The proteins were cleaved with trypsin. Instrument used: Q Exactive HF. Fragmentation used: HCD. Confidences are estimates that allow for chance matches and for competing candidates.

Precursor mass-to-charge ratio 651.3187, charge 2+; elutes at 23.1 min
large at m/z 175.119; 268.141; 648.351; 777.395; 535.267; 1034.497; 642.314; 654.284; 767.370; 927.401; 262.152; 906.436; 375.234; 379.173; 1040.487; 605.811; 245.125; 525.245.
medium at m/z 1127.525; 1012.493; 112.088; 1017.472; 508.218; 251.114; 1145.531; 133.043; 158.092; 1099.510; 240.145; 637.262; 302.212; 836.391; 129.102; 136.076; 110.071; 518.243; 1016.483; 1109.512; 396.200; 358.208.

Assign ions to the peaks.
175.119: y1 +R
262.152: y2 +S
375.234: y3 +L
535.267: y4 +C(+57.02)
648.351: y5 +L
777.395: y6 +E
906.436: y7 +E
1034.497: y8 +Q
268.141: b2 +(-17.03)-QR
396.200: b3 +Q
525.245: b4 +E
654.284: b5 +E
767.370: b6 +L
927.401: b7 +C(+57.02)
1040.487: b8 +L
1127.525: b9 +S
158.092: y1-NH3
245.125: y2-NH3
358.208: y3-NH3
518.243: y4-NH3
1016.483: y8-H2O
1017.472: y8-NH3
251.114: b2-NH3
379.173: b3-NH3
508.218: b4-NH3
637.262: b5-NH3
1109.512: b9-H2O
240.145: a2
1012.493: a8
642.314: p-H2O++
112.088: immonium R-NH3
133.043: immonium C(cam)

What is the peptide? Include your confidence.
(-17.03)-QRQEELC(+57.02)LSR (firm)

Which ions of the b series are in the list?
b2, b3, b4, b5, b6, b7, b8 and b9.

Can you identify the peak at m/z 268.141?
m/z 268.141 is assigned as b2, that is, the first 2 residues (QR), charge 1+.

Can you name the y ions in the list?
y1, y2, y3, y4, y5, y6, y7 and y8.